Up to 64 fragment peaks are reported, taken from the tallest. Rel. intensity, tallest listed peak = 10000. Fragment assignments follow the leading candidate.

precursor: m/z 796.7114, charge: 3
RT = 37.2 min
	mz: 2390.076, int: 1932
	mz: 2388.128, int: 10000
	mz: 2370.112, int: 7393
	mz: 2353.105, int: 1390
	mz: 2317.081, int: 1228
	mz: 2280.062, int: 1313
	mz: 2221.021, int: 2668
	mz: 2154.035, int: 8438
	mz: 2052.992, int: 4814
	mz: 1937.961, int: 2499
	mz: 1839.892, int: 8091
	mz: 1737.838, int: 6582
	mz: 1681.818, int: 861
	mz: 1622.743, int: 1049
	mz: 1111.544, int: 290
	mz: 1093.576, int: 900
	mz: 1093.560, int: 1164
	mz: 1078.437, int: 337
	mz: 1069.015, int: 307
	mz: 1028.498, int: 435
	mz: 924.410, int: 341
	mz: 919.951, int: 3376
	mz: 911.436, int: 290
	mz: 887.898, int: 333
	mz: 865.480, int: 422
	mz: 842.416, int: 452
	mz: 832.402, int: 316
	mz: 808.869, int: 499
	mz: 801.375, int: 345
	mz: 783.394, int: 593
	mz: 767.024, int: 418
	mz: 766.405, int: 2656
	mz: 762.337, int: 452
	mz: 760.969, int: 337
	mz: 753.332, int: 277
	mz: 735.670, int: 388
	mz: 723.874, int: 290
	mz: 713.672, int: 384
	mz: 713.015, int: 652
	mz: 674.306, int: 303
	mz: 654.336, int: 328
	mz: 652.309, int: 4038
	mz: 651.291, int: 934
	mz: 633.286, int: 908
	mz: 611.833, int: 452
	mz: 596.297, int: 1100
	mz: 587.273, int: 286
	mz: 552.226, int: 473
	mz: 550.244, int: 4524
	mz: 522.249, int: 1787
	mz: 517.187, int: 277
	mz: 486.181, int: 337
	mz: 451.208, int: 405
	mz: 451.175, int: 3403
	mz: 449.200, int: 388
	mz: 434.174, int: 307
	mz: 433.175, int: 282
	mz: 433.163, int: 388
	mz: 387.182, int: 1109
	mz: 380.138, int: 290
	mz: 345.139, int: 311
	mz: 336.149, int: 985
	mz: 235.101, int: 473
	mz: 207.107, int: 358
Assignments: y_6 (596.297) | y_8 (766.405) | y_9 (865.480) | y_11 (1093.576) | y_15^2 (783.394) | y_17 (1737.838) | y_18^2 (919.951) | y_19 (1937.961) | y_20 (2052.992) | y_21 (2154.035) | y_22 (2317.081) | b_3 (336.149) | b_4 (451.175) | b_5 (550.244) | b_6 (651.291) | b_9 (924.410) | b_14^2 (762.337) | b_15 (1622.743) | y_5-17 (522.249) | y_14-18^2 (723.874) | y_16-17^2 (832.402) | y_18-17^2 (911.436) | y_21-17^2 (1069.015) | b_4-18 (433.175) | b_6-18 (633.286) | b_14-18^2 (753.332) | precursor (2388.128) | int(TEN) (345.139)
What it could be:
  AYTDVTGDTENKPMVIGGGTYAK 99%
Mods: none
Calculated mass: 2387.1315 Da
Mass error: -8.0 ppm
Bonds covered: 12 of 22
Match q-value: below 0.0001

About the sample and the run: The peptides come from proteins digested with trypsin.